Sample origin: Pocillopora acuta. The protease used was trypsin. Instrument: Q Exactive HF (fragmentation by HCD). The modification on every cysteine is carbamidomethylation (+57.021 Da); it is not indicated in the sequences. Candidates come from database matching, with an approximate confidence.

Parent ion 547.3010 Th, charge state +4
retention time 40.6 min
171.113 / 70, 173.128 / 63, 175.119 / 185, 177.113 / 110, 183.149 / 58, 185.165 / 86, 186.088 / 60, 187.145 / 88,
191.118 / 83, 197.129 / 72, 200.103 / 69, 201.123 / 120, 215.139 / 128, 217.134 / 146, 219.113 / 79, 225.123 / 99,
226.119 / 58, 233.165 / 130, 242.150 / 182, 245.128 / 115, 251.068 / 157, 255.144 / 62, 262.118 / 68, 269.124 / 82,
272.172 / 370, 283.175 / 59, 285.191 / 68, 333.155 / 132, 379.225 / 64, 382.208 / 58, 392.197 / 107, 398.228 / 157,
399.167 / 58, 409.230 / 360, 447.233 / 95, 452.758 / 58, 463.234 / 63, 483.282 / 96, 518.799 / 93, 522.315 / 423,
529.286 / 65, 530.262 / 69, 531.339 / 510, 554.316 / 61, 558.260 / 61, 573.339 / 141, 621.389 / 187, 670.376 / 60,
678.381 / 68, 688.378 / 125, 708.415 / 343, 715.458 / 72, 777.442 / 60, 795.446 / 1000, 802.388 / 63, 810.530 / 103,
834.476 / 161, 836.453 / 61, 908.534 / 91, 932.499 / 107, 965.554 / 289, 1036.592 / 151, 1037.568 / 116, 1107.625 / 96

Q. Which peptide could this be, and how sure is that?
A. LQGNKFPFFAAGISSVIHPR (0.99)

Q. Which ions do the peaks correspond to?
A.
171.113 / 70 GI internal, 173.128 / 63 IS-CO internal, 175.119 / 185 y1, 177.113 / 110 unknown, 183.149 / 58 unknown, 185.165 / 86 unknown, 186.088 / 60 QG internal, 187.145 / 88 unknown,
191.118 / 83 FA-CO internal, 197.129 / 72 unknown, 200.103 / 69 AAG internal, 201.123 / 120 IS internal, 215.139 / 128 unknown, 217.134 / 146 FP-CO internal, 219.113 / 79 FA internal, 225.123 / 99 b2-NH3,
226.119 / 58 unknown, 233.165 / 130 unknown, 242.150 / 182 b2, 245.128 / 115 FP internal, 251.068 / 157 unknown, 255.144 / 62 y2-NH3, 262.118 / 68 unknown, 269.124 / 82 unknown,
272.172 / 370 y2, 283.175 / 59 unknown, 285.191 / 68 unknown, 333.155 / 132 unknown, 379.225 / 64 unknown, 382.208 / 58 unknown, 392.197 / 107 FPF internal, 398.228 / 157 y7++,
399.167 / 58 unknown, 409.230 / 360 y3, 447.233 / 95 GNKF internal, 452.758 / 58 unknown, 463.234 / 63 PFFA internal, 483.282 / 96 y9++, 518.799 / 93 y10++, 522.315 / 423 y4,
529.286 / 65 unknown, 530.262 / 69 unknown, 531.339 / 510 unknown, 554.316 / 61 y11++, 558.260 / 61 unknown, 573.339 / 141 unknown, 621.389 / 187 y5, 670.376 / 60 unknown,
678.381 / 68 unknown, 688.378 / 125 b6, 708.415 / 343 y6, 715.458 / 72 unknown, 777.442 / 60 y7-H2O, 795.446 / 1000 y7, 802.388 / 63 unknown, 810.530 / 103 unknown,
834.476 / 161 unknown, 836.453 / 61 unknown, 908.534 / 91 y8, 932.499 / 107 b8, 965.554 / 289 y9, 1036.592 / 151 y10, 1037.568 / 116 unknown, 1107.625 / 96 y11